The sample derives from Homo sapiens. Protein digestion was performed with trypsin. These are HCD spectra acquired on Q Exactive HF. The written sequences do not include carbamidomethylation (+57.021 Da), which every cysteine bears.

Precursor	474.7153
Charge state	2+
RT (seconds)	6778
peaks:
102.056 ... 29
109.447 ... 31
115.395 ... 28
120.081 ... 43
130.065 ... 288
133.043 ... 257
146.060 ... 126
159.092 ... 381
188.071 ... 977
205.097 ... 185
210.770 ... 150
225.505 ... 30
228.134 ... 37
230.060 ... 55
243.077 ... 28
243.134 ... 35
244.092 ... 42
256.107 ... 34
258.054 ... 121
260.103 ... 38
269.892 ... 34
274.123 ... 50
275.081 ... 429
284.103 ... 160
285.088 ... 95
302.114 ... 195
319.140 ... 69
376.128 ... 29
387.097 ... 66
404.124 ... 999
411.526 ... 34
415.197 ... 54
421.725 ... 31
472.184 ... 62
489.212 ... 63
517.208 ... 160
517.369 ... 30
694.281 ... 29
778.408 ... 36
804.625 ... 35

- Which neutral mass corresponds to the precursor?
  From (m/z − 1.00728) × 2 we get 947.416 Da.

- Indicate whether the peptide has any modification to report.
  No.

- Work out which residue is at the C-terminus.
  Tryptophan [W].

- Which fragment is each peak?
  205.10 y1 +W, 319.14 y2 +N, 275.08 b2 +CN, 404.12 b3 +E, 517.21 b4 +I, 302.11 y2-NH3, 415.20 y3-NH3, 258.05 b2-NH3, 387.10 b3-NH3, 133.04 a1, 376.13 a3, 489.21 a4, 228.13 internal-IN, 243.13 internal-EI, 244.09 internal-NE, 102.06 imm. E, 159.09 imm. W

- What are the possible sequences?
  CNEIINW
Chance of being right: 99%